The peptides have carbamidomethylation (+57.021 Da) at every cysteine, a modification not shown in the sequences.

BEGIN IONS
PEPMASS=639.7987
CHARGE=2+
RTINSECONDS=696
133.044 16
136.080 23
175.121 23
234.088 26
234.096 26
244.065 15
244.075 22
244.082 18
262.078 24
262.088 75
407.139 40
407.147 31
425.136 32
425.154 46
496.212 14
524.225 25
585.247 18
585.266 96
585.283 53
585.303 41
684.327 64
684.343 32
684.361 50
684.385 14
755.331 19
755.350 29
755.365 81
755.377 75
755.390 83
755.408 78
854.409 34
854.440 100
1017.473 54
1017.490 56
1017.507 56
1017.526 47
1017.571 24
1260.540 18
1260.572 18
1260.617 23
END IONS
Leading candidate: CTYVAVGHSER (confidence 99%)
Mods: only the fixed ones | Chemical formula: C53H83N17O18S | Mass error: +0.5 ppm | Matched intensity: 39% | From protein: Triosephosphate isomerase (tpiA, A0ABM9H2H5) | Organism: Streptomyces globisporus | Precursor neutral mass: 1277.583 Da | Residues whose order the peaks leave open: C1-T2, G7-E10
Marked peaks:
133.04 a1
175.12 y1
234.09 a2
244.08 b2-H2O
262.09 b2
407.14 b3-H2O
425.15 b3
524.23 b4
585.27 y5
684.34 y6
755.38 y7
854.44 y8
1017.51 y9

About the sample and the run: The sample was taken from Streptomyces globisporus. Streptomyces isolates from the rhizosphere of wild medicinal plants are screened for novel bioactive compounds, with shotgun proteomics used to support discovery and characterization. Isolates were grown in ISP-4 broth for three days and their intracellular proteins were profiled. The proteins had been digested by trypsin. The spectra were recorded on TripleTOF 5600.